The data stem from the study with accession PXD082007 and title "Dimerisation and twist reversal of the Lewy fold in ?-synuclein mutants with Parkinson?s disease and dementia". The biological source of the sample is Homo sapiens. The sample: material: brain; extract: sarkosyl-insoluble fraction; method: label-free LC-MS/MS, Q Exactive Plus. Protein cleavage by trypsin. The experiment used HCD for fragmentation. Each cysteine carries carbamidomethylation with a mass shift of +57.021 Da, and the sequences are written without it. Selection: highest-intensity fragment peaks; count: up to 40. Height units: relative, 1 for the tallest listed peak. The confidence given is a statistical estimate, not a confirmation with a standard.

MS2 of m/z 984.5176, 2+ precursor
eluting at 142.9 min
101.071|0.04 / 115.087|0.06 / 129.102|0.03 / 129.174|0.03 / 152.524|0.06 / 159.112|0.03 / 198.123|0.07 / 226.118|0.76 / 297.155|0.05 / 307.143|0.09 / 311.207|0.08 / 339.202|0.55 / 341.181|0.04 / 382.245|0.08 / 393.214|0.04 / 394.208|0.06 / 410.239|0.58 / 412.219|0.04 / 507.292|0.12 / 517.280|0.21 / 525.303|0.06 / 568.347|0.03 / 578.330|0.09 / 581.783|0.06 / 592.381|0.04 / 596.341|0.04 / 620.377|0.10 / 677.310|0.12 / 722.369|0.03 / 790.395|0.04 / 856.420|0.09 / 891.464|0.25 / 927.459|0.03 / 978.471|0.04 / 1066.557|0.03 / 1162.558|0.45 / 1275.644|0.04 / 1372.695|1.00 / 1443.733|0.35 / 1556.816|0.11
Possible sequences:
1) SVPQIAPLPSSTLCPICK (confidence 99%)
Formula: C86H146N22O26S2; Theoretical neutral mass: 1967.0220 Da; Explained intensity: 90%; Bond coverage: 11 of 17; Taxon: Homo sapiens; Observed mass: 1967.021 Da; Peptide ends: one end was not made by the enzyme; Residues whose order the peaks leave open: S1-V2, P3-Q4, P9-S10, S11-T12, P15-I16, C17-K18
Peak annotations: {"101.071": "imm(Q)", "129.102": "y1-H2O", "159.112": "a2", "198.123": "internal PQ-CO", "226.118": "internal PQ", "307.143": "y2", "339.202": "internal PQI", "394.208": "b4-H2O", "410.239": "internal PQIA", "412.219": "b4", "507.292": "b5-H2O", "517.280": "y4", "525.303": "b5", "568.347": "a6", "578.330": "b6-H2O", "581.783": "y10^2+", "596.341": "b6", "620.377": "internal PQIAPL", "677.310": "y5", "722.369": "y13^2+", "790.395": "y6", "891.464": "y16^2+", "978.471": "y8", "1162.558": "y10", "1275.644": "y11", "1372.695": "y12", "1443.733": "y13", "1556.816": "y14"}